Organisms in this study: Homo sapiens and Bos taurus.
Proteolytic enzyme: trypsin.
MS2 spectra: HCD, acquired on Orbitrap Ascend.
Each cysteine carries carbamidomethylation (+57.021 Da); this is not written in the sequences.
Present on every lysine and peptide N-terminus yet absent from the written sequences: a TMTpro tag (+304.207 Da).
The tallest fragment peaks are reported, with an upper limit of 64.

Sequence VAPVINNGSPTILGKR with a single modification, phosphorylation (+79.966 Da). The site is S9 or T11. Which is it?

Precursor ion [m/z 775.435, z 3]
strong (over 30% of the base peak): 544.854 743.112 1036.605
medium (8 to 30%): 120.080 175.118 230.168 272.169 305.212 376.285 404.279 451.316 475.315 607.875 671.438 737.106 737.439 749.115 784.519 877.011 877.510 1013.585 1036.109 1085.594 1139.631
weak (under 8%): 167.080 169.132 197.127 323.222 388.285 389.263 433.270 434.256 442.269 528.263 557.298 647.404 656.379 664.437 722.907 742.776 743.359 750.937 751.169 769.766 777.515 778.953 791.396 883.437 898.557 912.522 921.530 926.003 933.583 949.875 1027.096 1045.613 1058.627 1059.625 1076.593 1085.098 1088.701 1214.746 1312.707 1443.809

The peptide is VAPVINNGS(+79.97)PTILGKR; the site is S9. Placement on S9 fits y7²⁺ at 544.854 and y7 at 1088.701; placement on T11 does not.

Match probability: 0.90
Peak identities: 175.118: y1 | 305.212: intact tag | 376.285: a1 | 389.263: y4²⁺ | 404.279: b1 | 475.315: b2 | 544.854: y7²⁺ | 607.875: y9-H3PO4²⁺ | 647.404: y3-NH3 | 664.437: y3 | 671.438: b4 | 742.776: precursor-H3PO4³⁺ | 769.766: precursor-NH3³⁺ | 777.515: y4 | 784.519: b5 | 898.557: b6 | 1088.701: y7 | 1214.746: y9-H3PO4 | 1312.707: y9